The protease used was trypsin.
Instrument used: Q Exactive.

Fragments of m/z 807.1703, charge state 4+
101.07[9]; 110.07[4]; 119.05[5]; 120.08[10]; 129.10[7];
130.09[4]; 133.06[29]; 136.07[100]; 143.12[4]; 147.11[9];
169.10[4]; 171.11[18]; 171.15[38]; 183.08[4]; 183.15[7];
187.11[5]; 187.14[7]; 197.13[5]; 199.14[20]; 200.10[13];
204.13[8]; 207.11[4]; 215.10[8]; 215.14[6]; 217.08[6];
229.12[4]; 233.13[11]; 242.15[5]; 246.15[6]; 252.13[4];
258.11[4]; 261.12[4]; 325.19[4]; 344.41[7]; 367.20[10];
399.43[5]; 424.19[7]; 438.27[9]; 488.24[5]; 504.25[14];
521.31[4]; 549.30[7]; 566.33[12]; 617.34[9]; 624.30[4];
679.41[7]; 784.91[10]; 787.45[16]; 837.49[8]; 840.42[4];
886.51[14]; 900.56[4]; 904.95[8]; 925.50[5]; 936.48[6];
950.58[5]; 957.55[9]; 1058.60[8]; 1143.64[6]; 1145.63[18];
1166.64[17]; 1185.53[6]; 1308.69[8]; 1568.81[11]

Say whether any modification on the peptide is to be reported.
No, nothing to report.

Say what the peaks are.
147.11 y1 +K, 204.13 y2 +G, 367.20 y3 +Y, 504.25 y4 +H, 617.34 y5 +L, 787.45 y7 +GL, 886.51 y8 +V, 957.55 y9 +A, 1058.60 y10 +T, 1145.63 y11 +S, 1308.69 y12 +Y, 1568.81 y14 +PY, 784.91 y14 2+, 171.11 b2 +IG, 242.15 b3 +A, 566.33 b6 +PLN, 679.41 b7 +I, 1166.64 b12, 129.10 y1-H2O, 130.09 y1-NH3, 187.11 y2-NH3, 840.42 y15-H2O 2+, 904.95 y16-NH3 2+, 549.30 b6-NH3, 143.12 a2, 169.10 int(AP), 187.14 int(IT-CO), 197.13 int(IT-H2O), 200.10 int(AQ), 215.14 int(IT), 217.08 int(TD), 233.13 int(PY-CO), 258.11 int(QE), 261.12 int(PY), 325.19 int(PLN), 424.19 int(PYY), 438.27 int(PLNI), 101.07 Q immonium, 110.07 H immonium, 136.07 Y immonium

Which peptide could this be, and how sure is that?
IGAPLNITGLTDYAQEPYYSTAVGLLHYGK (99%)

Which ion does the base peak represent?
The ion Y immonium accounts for m/z 136.07: the immonium ion of tyrosine.

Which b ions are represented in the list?
b2, b3, b6, b7 and b12.